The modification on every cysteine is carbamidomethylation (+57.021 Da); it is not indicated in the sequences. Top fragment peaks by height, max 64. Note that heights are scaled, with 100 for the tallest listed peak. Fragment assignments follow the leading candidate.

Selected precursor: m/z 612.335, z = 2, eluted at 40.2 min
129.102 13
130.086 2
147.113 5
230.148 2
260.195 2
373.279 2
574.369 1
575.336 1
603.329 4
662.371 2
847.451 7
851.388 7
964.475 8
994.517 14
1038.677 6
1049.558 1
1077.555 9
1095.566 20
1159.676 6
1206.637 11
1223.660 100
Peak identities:
m/z 147.113: y1 +K
m/z 260.195: y2 +I
m/z 373.279: y3 +L
m/z 575.336: y5 +SD
m/z 662.371: y6 +S
m/z 1095.566: y10
m/z 851.388: b8
m/z 964.475: b9 +L
m/z 1077.555: b10 +I
m/z 129.102: y1-H2O
m/z 130.086: y1-NH3
m/z 1049.558: a10
m/z 603.329: precursor-H2O++
m/z 1223.660: precursor
Possible peptides:
* KAFSQSSDLIK	near certain, 99%
Calculated monoisotopic mass: 1222.6558 Da | From protein: Zinc finger protein 768 (ZNF768, Q9H5H4) | Residues: 296-306 | Taxon: Homo sapiens | Observed mass: 1222.655 Da | Order taken from the database: A2-Q5, S7-D8

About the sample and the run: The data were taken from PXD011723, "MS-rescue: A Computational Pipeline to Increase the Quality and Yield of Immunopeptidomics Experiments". Taxon: Homo sapiens. These peptides were analyzed without prior protease digestion. The experiment used Orbitrap Fusion Lumos as its mass spectrometer.